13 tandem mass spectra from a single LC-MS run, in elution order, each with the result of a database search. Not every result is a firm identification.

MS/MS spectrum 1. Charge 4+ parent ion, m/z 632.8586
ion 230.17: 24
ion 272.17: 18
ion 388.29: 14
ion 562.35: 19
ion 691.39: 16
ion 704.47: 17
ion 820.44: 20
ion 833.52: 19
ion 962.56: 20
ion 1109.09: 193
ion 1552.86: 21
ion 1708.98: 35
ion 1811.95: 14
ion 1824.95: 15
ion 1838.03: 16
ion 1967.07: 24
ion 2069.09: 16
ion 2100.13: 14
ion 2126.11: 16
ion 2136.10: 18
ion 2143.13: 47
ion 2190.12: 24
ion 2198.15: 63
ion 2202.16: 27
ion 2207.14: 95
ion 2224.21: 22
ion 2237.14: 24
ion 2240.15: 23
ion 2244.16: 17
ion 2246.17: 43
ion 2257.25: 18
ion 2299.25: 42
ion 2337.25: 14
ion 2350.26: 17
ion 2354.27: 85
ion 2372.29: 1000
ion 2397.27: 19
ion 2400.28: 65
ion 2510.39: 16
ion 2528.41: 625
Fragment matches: {"y2": 272.17, "y3": 704.47, "y4": 833.52, "y5": 962.56, "y9": 1708.98, "y10": 1838.03, "y11": 1967.07, "b2": 562.35, "b3": 691.39, "b4": 820.44, "b10": 1824.95, "b11": 2257.25, "parent": 2528.41}
Candidates: {"K(+304.21)EEEGQK(+304.21)EEEK(+304.21)PR": "weak, 50%", "(+304.21)-KEEEGQK(+304.21)EEEK(+304.21)PR": "weak, 40%"}
The site of the modification is ambiguous.
From protein: PC4 and SFRS1-interacting protein (Psip1, Q812D1)
Protein's organism: Rattus norvegicus

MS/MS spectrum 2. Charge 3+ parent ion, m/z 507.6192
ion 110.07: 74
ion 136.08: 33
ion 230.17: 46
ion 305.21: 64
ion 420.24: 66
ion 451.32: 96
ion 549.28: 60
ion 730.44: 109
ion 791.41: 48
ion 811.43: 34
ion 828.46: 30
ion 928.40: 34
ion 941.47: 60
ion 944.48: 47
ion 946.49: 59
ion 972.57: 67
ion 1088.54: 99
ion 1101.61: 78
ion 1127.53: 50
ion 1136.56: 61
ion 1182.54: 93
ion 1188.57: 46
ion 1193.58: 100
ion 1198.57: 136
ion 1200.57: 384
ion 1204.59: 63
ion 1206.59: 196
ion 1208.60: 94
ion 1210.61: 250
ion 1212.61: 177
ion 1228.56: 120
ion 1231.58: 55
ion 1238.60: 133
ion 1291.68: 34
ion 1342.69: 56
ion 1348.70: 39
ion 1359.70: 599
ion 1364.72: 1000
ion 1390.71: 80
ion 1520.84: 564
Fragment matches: -
Candidates: no reliable match

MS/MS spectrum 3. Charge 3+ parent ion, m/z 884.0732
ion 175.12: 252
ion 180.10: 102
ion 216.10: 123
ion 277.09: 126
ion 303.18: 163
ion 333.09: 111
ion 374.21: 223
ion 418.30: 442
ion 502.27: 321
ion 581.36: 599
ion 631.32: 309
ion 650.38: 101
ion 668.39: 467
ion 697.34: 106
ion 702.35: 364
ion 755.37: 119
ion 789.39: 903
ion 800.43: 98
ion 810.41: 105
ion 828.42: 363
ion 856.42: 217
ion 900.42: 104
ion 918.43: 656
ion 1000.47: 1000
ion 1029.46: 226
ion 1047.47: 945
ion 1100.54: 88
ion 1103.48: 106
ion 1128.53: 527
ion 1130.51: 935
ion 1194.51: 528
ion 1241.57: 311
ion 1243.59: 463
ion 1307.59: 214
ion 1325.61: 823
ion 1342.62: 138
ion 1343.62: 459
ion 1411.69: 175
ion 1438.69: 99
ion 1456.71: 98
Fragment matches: {"y1": 175.12, "y2": 303.18, "y3": 374.21, "y4": 502.27, "y5": 631.32, "y6": 702.35, "y7": 789.39, "y8": 918.43, "y9": 1047.47, "y10": 1194.51, "y11": 1307.59, "b1": 418.30, "b2": 581.36, "b3": 668.39, "b4": 828.42, "b6": 1000.47, "b7": 1128.53, "b9": 1343.62, "b10": 1456.71, "y8-H2O": 900.42, "y9-H2O": 1029.46, "y10-CH4SO": 1130.51, "y11-CH4SO": 1243.59, "b3-H2O": 650.38, "b4-H2O": 810.41, "b9-H2O": 1325.61, "b10-H2O": 1438.69, "a4": 800.43, "a7": 1100.54, "int NT": 216.10, "int M(+15.99)E": 277.09, "int C(+57.02)GD": 333.09}
Candidates: {"(+304.21)-LYSC(+57.02)GDQNTLM(+15.99)EESAEQAQR": "very strong, 99%"}
Precursor mass error: +0.2 ppm
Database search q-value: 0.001
From protein: Dynamin-1 (Dnm1, P21575)
Protein's organism: Rattus norvegicus
Residues the ladder does not order: G5-D6, N8-T9

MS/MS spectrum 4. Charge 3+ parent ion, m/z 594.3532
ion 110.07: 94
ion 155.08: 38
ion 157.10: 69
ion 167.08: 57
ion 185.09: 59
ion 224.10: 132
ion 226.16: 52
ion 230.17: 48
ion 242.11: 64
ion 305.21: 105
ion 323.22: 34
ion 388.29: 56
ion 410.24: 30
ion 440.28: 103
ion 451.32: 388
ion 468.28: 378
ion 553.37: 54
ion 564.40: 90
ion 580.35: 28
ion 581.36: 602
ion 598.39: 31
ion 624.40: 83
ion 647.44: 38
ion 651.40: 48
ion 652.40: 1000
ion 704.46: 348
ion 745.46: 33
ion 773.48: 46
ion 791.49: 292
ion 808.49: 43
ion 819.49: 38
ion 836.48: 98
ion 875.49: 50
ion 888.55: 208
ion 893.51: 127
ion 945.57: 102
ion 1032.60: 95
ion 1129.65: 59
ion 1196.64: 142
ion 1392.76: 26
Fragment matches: {"y1": 451.32, "y2": 564.40, "y3": 647.44, "y4": 704.46, "y5": 791.49, "y6": 888.55, "y7": 945.57, "y8": 1032.60, "y9": 1129.65, "b1": 468.28, "b2": 581.36, "b3": 652.40, "b5": 836.48, "b6": 893.51, "y5-H2O": 773.48, "b6-H2O": 875.49, "a1": 440.28, "a2": 553.37, "a3": 624.40, "a5": 808.49, "int GP": 155.08, "int PS-CO": 157.10, "int PS-H2O": 167.08, "int PS": 185.09, "int PSG-H2O": 224.10, "int PSG": 242.11, "intact tag": 305.21}
Candidates: {"(+304.21)-YLAPSGPSGT(-18.01)LK(+304.21)": "strong, 90%"}
Precursor mass error: -0.1 ppm
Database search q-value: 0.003
From protein: Fascin (Fscn1, P85845)
Protein's organism: Rattus norvegicus
Residues the ladder does not order: none

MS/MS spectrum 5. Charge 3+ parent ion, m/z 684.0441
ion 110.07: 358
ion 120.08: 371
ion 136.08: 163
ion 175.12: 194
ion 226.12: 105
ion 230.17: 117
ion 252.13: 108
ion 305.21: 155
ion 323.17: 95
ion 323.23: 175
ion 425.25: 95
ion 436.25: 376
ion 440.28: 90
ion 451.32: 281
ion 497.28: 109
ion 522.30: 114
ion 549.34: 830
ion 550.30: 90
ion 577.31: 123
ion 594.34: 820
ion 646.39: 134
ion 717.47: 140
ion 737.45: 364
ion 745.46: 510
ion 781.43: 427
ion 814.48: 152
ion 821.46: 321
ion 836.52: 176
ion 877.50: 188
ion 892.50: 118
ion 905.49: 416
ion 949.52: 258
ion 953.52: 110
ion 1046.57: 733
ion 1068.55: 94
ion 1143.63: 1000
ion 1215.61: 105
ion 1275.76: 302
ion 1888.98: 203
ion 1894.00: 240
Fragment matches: {"y1": 175.12, "y4": 497.28, "y5": 594.34, "y8": 821.46, "y9": 892.50, "y10": 949.52, "y11": 1046.57, "y12": 1143.63, "b1": 436.25, "b2": 549.34, "b3": 646.39, "b4": 745.46, "b5": 905.49, "y5-NH3": 577.31, "a4": 717.47, "a5": 877.50, "int PQ": 226.12, "int PPG": 252.13, "int PPQ": 323.17, "intact tag": 305.21}
Candidates: {"(+304.21)-MLPVC(+57.02)PPGAGGLPPPQR via the M+2 peak": "very strong, 99%"}
From protein: P-type phospholipid transporter (Abca1, A0A8I5ZLK5)
Protein's organism: Rattus norvegicus
Residues the ladder does not order: G10-L12, P14-Q16

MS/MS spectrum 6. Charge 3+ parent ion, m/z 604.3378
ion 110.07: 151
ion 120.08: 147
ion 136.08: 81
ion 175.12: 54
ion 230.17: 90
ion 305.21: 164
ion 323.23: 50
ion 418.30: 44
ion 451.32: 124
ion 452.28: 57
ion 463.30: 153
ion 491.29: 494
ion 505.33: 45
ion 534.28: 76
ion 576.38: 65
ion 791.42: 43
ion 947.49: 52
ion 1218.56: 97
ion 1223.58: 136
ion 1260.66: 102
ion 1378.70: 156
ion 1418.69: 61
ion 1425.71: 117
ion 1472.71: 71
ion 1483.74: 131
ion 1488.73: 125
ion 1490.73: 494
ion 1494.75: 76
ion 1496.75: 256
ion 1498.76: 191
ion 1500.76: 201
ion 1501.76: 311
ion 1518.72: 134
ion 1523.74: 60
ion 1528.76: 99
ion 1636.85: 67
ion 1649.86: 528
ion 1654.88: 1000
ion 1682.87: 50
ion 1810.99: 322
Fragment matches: {"y1": 451.32, "y8": 1260.66, "b1": 452.28, "parent": 1810.99, "immonium F": 120.08, "intact tag": 305.21}
Candidates: {"(+304.21)-FVALENISC(+57.02)K(+304.21), carrying a sodium ion in place of a proton (+21.982 Da) at an undetermined site": "very weak, 25%"}

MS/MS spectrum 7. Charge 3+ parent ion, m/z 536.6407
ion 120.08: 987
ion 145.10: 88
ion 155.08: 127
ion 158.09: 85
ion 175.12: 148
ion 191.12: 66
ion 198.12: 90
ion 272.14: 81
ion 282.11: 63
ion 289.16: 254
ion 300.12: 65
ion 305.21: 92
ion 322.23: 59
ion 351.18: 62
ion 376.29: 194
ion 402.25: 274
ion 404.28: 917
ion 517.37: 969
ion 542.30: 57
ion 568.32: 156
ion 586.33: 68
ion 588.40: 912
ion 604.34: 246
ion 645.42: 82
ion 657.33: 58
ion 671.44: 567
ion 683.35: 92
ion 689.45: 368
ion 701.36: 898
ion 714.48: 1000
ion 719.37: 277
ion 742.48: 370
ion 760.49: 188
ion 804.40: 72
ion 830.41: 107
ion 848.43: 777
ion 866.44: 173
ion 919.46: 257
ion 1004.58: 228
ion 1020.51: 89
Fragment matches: -
Candidates: no peptide assigned

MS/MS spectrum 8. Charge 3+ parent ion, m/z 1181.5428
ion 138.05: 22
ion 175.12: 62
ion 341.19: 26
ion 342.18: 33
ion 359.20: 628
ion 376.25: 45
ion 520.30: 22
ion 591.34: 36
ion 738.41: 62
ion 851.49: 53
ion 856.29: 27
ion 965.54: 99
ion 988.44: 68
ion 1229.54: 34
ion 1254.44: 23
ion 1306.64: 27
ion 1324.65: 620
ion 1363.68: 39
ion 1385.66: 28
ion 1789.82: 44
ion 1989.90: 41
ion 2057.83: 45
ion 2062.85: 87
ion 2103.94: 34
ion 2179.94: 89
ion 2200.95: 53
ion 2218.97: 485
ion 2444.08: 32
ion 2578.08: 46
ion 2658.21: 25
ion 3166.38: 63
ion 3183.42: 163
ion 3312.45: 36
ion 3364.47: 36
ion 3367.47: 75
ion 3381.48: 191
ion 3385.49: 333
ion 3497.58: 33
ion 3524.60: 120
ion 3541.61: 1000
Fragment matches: {"y1": 175.12, "y3": 359.20, "y11": 1324.65, "y23": 2578.08, "b1": 376.25, "b3": 520.30, "b4": 591.34, "b5": 738.41, "b6": 851.49, "b7": 965.54, "b11": 1385.66, "b15": 1789.82, "b17": 1989.90, "b18": 2103.94, "b19": 2218.97, "b21": 2444.08, "b23": 2658.21, "y3-H2O": 341.19, "y3-NH3": 342.18, "y11-H2O": 1306.64, "b19-H2O": 2200.95, "b27-H2O": 3166.38}
Candidates: {"(+304.21)-AGSAFLNPEGDSSTEAENDPQLTFYTDPSR with a sodium ion in place of a proton (+21.982 Da); the site is not settled": "strong, 90%"}
From protein: RCG46046 (Astn1, A6ID38)
Protein's organism: Rattus norvegicus

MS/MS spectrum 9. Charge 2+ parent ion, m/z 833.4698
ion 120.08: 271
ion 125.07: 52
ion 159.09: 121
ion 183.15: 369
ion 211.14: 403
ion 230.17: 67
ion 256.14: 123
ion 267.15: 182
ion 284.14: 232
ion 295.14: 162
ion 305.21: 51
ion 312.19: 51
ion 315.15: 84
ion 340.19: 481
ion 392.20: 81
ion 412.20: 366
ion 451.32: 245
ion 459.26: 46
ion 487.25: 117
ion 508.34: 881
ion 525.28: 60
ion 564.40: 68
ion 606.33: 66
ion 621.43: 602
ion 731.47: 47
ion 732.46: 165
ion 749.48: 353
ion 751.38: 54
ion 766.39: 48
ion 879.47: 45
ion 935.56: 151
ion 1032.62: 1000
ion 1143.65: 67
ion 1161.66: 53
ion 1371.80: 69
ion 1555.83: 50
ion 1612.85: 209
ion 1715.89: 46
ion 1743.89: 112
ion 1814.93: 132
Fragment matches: {"y1": 451.32, "y2": 508.34, "y3": 621.43, "y4": 749.48, "y5": 935.56, "y6": 1032.62, "y7": 1161.66, "y9": 1371.80, "b2": 295.14, "b3": 392.20, "y4-H2O": 731.47, "y4-NH3": 732.46, "y7-H2O": 1143.65, "a2": 267.15, "int PL-CO": 183.15, "int PL": 211.14, "int PW-CO": 256.14, "int PW": 284.14, "int WQ": 315.15, "int PLE": 340.19, "int PWQ": 412.20, "int FPLE": 487.25, "int PWQI": 525.28, "int PLEPWQ": 751.38, "immonium F": 120.08, "immonium W": 159.09, "intact tag": 305.21}
Candidates: {"FFPLEPWQIGK(+304.21)": "very strong, 99%"}
Precursor mass error: -0.0 ppm
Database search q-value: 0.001
From protein: D-dopachrome decarboxylase (Ddt, P80254)
Protein's organism: Rattus norvegicus
Residues the ladder does not order: none

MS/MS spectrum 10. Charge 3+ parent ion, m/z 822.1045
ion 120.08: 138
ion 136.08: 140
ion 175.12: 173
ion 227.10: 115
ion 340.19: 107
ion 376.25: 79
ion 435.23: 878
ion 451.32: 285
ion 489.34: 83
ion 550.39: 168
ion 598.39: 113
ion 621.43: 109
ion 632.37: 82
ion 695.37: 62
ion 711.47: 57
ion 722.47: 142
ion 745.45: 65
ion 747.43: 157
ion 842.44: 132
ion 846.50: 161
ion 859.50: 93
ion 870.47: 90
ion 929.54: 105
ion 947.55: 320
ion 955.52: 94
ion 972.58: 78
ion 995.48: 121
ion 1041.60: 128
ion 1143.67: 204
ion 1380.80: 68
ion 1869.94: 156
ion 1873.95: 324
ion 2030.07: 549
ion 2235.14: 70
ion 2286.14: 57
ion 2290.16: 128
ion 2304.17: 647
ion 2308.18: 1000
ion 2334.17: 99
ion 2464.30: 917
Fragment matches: -
Candidates: unidentified

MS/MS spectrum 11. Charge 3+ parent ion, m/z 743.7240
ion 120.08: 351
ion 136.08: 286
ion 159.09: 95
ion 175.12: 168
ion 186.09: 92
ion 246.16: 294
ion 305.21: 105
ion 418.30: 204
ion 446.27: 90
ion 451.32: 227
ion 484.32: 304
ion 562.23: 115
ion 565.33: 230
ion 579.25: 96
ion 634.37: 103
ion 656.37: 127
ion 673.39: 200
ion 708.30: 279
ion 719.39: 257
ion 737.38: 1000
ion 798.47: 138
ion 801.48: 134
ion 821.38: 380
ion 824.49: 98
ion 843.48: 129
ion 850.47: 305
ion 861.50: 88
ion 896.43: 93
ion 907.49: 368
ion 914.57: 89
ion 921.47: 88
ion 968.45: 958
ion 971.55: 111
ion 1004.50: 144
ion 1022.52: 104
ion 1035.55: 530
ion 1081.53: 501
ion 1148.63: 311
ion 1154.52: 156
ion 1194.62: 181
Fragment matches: {"y1": 175.12, "y2": 246.16, "y4": 579.25, "y5": 708.30, "y6": 821.38, "y7": 968.45, "y8": 1081.53, "y9": 1194.62, "b1": 418.30, "b2": 565.33, "b4": 737.38, "b5": 850.47, "b6": 907.49, "b7": 1035.55, "b8": 1148.63, "y4-NH3": 562.23, "b4-CH4SO": 673.39, "b7-CH4SO": 971.55, "int GQ": 186.09, "immonium F": 120.08, "immonium W": 159.09, "intact tag": 305.21}
Candidates: {"(+304.21)-LM(+15.99)GDLGQLIFLEW(+31.99)DAR": "strong, 90%"}
Precursor mass error: +1.3 ppm
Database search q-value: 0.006
From protein: NADH dehydrogenase [ubiquinone] 1 alpha subcomplex subunit 9, mitochondrial (Ndufa9, Q5BK63)
Protein's organism: Rattus norvegicus
Residues the ladder does not order: G3-D4, W13-D14

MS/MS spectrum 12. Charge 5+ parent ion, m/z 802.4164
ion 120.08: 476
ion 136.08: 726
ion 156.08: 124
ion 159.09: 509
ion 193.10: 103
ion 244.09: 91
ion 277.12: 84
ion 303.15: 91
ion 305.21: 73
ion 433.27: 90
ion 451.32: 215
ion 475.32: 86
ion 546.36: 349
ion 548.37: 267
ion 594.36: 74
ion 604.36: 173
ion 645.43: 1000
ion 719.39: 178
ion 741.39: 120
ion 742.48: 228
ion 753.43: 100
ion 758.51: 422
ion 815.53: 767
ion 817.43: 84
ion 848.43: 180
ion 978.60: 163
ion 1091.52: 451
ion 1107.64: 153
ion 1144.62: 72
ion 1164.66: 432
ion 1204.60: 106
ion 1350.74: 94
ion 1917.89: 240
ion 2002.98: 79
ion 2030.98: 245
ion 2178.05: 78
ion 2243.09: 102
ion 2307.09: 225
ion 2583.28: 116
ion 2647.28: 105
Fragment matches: {"y1": 451.32, "y2": 548.37, "y3": 645.43, "y4": 742.48, "b18": 1917.89, "b19": 2030.98, "b20": 2178.05, "b21": 2307.09, "b6-H2O": 604.36, "b21-CH4SO": 2243.09, "a19": 2002.98, "int NE": 244.09, "int FE": 277.12, "immonium F": 120.08, "immonium Y": 136.08, "intact tag": 305.21}
Candidates: {"TPGRPLSSYGM(+15.99)DSRPPMAIFELLDYIVNEPPPK(+304.21)": "weak, 40%", "TP(+15.99)GRPLSSYGMDSRPPMAIFELLDYIVNEPPPK(+304.21)": "very weak, 25%", "TPGRPLSSYGMDSRPPM(+15.99)AIFELLDYIVNEPPPK(+304.21)": "very weak, 20%"}
The site of the modification is ambiguous.
From protein: Dual specificity mitogen-activated protein kinase kinase 1 (Map2k1, Q01986)
Protein's organism: Rattus norvegicus

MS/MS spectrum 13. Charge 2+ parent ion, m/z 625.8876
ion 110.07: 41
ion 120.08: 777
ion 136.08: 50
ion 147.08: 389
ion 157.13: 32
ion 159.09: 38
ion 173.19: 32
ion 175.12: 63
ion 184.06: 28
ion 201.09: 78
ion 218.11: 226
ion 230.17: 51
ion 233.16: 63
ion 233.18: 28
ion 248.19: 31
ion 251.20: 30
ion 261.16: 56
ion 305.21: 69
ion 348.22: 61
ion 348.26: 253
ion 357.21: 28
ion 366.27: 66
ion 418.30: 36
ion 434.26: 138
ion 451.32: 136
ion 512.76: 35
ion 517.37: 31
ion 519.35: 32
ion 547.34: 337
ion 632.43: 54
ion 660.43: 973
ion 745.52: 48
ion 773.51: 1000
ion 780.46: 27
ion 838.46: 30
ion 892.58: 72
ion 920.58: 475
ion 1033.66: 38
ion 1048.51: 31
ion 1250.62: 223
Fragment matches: {"y1": 147.08, "y2": 218.11, "b1": 434.26, "b2": 547.34, "b3": 660.43, "b4": 773.51, "b5": 920.58, "b6": 1033.66, "y2-NH3": 201.09, "a2": 519.35, "a3": 632.43, "a4": 745.52, "a5": 892.58, "int IF-CO": 233.16, "int IF": 261.16, "immonium F": 120.08, "intact tag": 305.21}
Candidates: {"(+304.21)-ELLIFLAQ": "very strong, 99%"}
Precursor mass error: -0.0 ppm
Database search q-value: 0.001
From protein: Carboxypeptidase E (Cpe, P15087)
Protein's organism: Rattus norvegicus
Residues the ladder does not order: none

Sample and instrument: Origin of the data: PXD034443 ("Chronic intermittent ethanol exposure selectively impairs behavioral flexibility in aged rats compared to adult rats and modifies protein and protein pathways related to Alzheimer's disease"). The sample was obtained from Rattus norvegicus. Experimental condition: material: hippocampus; time: young adult (8 weeks old at start); tmt mix: ethanol gavage and water gavage rats; fraction: 14. Enzymatic digestion was performed using trypsin. The mass spectrometer used for acquisition was Q Exactive HF.